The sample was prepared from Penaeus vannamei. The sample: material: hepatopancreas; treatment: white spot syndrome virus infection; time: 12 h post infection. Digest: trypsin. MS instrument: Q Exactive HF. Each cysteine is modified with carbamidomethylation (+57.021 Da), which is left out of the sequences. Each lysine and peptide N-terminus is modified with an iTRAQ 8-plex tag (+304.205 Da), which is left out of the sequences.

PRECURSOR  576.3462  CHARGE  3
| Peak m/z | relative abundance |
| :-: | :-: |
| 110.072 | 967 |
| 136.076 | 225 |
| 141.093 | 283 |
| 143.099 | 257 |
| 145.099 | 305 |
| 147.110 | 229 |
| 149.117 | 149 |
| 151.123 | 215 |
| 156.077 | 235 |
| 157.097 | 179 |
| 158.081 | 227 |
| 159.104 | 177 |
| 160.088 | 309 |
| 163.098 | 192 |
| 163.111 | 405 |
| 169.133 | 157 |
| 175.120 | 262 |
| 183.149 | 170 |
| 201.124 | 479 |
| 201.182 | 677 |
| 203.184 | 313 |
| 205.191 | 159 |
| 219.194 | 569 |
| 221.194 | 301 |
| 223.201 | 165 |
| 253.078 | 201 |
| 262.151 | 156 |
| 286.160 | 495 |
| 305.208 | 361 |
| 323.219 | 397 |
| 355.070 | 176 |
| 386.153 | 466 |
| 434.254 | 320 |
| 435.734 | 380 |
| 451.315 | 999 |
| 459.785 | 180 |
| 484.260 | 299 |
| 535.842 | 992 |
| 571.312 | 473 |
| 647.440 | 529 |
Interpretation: EHIEGPLPVK
Posterior probability: 99%
Runners-up: none
PTMs: only the fixed ones
Theoretical neutral mass: 1726.0239 Da
Explained intensity: 32%
Taxon: Penaeus vannamei
Peak identities: 110.07 immonium H, 286.16 b2^2, 434.25 b1, 435.73 b5^2, 451.32 y1, 484.26 b6^2, 571.31 b2, 647.44 y3